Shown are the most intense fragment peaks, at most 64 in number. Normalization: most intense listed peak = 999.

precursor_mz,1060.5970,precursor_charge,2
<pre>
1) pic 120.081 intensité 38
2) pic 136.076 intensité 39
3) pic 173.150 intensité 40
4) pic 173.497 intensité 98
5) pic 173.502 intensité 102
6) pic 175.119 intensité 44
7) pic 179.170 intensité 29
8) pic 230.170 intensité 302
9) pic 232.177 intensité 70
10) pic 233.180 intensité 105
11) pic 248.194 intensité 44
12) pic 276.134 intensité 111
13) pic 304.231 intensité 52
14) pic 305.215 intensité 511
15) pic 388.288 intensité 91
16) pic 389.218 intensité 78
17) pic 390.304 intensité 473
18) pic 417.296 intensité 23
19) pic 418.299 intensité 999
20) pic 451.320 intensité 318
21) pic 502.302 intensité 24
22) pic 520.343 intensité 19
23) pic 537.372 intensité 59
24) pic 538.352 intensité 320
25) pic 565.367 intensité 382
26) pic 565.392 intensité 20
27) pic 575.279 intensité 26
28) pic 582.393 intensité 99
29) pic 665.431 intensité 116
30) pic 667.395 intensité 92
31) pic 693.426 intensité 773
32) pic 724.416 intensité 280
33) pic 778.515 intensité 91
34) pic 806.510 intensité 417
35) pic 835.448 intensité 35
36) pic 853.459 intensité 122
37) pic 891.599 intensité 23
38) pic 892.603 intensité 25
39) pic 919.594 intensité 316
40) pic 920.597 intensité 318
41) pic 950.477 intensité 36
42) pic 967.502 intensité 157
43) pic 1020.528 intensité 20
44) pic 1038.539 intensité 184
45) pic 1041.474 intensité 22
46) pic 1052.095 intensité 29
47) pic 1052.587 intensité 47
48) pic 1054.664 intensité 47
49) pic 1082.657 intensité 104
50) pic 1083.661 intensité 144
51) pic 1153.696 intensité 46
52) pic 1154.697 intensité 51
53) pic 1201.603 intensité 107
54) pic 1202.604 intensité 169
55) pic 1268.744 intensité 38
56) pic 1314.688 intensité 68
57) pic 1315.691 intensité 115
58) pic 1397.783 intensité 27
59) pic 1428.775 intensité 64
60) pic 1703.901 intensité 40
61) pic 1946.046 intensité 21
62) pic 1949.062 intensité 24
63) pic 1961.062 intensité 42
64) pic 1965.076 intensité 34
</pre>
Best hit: (tmtpro)-IFQILYANEGESK(tmtpro) - 0.99
PTMs: a TMTpro tag on the N-terminus and a TMTpro tag on K13
Formula: C85[13C]14H156N18[15N]4O28
Theoretical neutral mass: 2119.1811 Da
Explained intensity: 78%
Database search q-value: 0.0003
Protein's organism: Rattus norvegicus
Neutral mass: 2119.179 Da
Residues the ladder does not order: none
Peak assignments:
  418.30 b1
  693.43 b3
  305.22 intact tag
  390.30 a1
  806.51 b4
  565.37 b2
  538.35 y2
  451.32 y1
  920.60 b5 13C
  919.59 b5
  724.42 y4
  1038.54 y7
  967.50 y6
  853.46 y5
  665.43 a3
  276.13 internal-FQ
  1201.60 y8
  1082.66 b6
  667.40 y3
  778.52 a4
  389.22 internal-FQI
  1314.69 y9
  537.37 a2
  1154.70 b7 13C
  1054.66 a6
  1153.70 b7
  136.08 Y immonium
  120.08 F immonium
  950.48 y6-NH3
  835.45 y5-H2O
  1052.10 precursor-NH3 2+
  892.60 a5 13C
  502.30 internal-FQIL
  891.60 a5
  1020.53 y7-H2O
  520.34 y2-H2O

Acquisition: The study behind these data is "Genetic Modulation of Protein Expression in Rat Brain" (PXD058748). Source species: Rattus norvegicus. Sample conditions: material: whole brain. Digestion enzyme: trypsin. Recorded with HCD fragmentation (instrument: Orbitrap Fusion).